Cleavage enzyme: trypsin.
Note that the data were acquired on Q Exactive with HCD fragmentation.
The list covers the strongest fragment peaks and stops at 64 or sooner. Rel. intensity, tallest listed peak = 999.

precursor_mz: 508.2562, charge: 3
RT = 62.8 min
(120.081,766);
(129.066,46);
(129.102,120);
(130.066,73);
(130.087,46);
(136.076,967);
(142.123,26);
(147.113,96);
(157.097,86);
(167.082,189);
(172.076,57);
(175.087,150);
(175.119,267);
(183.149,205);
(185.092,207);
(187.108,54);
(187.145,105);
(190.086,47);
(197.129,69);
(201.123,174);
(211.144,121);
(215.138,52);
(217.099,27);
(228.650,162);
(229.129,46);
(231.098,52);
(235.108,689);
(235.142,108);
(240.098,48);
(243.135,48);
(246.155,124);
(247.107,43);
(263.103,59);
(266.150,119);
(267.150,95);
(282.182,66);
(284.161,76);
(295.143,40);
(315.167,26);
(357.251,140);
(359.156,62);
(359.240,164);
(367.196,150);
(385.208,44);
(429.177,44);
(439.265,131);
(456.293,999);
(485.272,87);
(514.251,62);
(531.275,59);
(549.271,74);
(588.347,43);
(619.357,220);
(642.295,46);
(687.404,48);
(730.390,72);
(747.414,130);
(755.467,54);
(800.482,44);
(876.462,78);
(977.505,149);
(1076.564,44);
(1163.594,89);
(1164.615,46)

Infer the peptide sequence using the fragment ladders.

Precursor m/z 508.2562 at 3+ works out to 1521.747 Da neutral mass.

y ladder from the C-terminus, baseline water + proton = 19.018:
y1 175.119: +156.101 = R
y2 246.155: +71.036 = A
y3 359.240: +113.085 = L/I
y4 456.293: +97.053 = P
y5 619.357: +163.064 = Y
y6 747.414: +128.057 = Q
y7 876.462: +129.048 = E
y8 977.505: +101.043 = T
y9 1076.564: +99.059 = V
y10 1163.594: +87.030 = S
From: last y ion; to: whole peptide (MH+); difference: 359.16 = a stretch that the mass alone does not identify

So far the sequence reads [gap 359.16]SVTEQYPLAR, with masses in place of the unread parts. L stands for leucine or isoleucine, which have the same mass.

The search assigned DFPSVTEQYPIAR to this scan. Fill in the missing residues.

- DFP: calculated 359.148, observed 359.16
Total: 1521.746 Da calculated, 1521.747 Da from the precursor.

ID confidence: 99%
Peak labels:
mz,ion
120.081,F immonium
136.076,Y immonium
157.097,int PS-CO
167.082,int PS-H2O
175.119,y1
183.149,int PI-CO
185.092,int PS
187.108,int SV
201.123,int VT
211.144,int PI
228.650,y4²⁺
229.129,y2-NH3
231.098,int TE
235.108,a2
246.155,y2
263.103,b2
266.150,int PSV-H2O
282.182,int PIA
284.161,int PSV
359.156,int TEQ
359.240,y3
385.208,int PSVT
429.177,b4-H2O
439.265,y4-NH3
456.293,y4
514.251,int PSVTE
619.357,y5
730.390,y6-NH3
747.414,y6
876.462,y7
977.505,y8
1076.564,y9
1163.594,y10